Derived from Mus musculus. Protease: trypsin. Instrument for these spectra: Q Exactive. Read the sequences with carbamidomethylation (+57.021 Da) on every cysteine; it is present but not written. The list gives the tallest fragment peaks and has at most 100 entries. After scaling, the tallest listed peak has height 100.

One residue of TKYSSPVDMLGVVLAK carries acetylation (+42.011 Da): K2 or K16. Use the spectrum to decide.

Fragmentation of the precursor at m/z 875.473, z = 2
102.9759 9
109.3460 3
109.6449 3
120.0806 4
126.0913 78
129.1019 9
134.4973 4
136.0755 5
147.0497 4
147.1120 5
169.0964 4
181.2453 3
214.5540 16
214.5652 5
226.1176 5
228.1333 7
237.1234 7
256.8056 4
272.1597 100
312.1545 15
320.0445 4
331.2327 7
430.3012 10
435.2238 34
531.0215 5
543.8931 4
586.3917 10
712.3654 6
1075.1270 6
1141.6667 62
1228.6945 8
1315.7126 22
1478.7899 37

Result: site K2, TK[Acetyl]YSSPVDMLGVVLAK. Ion(s) b2 at 272.1597, y11 at 1141.6667 and y14 at 1478.7899: match for K2, no match for K16.

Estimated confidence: secure
Matched peaks:
y1	147.1120
y3	331.2327
y4	430.3012
y6	586.3917
y11	1141.6667
y12	1228.6945
y13	1315.7126
y14	1478.7899
b2	272.1597
b3	435.2238
y1-18	129.1019
internal PVD	312.1545
imm(K(ac)-17)	126.0913
imm(Y)	136.0755